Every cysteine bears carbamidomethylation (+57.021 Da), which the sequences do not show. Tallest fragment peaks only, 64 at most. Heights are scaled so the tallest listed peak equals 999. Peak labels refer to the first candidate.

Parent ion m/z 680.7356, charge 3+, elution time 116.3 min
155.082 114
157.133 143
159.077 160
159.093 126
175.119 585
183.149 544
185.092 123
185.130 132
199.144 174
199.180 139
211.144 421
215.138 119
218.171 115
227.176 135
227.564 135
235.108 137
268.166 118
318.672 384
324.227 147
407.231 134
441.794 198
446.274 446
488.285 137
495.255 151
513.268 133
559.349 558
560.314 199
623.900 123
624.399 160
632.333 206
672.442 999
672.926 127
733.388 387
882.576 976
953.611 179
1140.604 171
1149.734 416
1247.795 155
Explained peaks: y1 +R 175.119 | y4 +SLA 446.274 | y6 +LL 672.442 | y8 +PI 882.576 | y8^2 441.794 | y9 +A 953.611 | y11 +PV 1149.734 | y12^2 +P 623.900 | b2 +GT 159.077 | b6 513.268 | b6-18 495.255 | b13-18 1140.604 | int. LA-28 157.133 | int. PI-28 183.149 | int. PS 185.092 | int. LA 185.130 | int. IL-28 199.180 | int. PI 211.144 | int. IL 227.176 | int. PVA 268.166 | int. PIL 324.227 | int. PPPPV 488.285 | y12^2 13C 624.399
Peptide matches: {"GTPSGLSPPPPVAPILLSLAR": "confident, 99%"}
PTMs: none; Formula: C94H158N24O26; Share of listed intensity explained: 69%; Bonds covered: 9 of 20; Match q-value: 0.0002; Measured neutral mass: 2039.185 Da

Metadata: The sample was sourced from Myxococcus xanthus DK 1622. Conditions of this sample: strain: DK1622 derivative. The digestion used trypsin. The measurements were made on Q Exactive.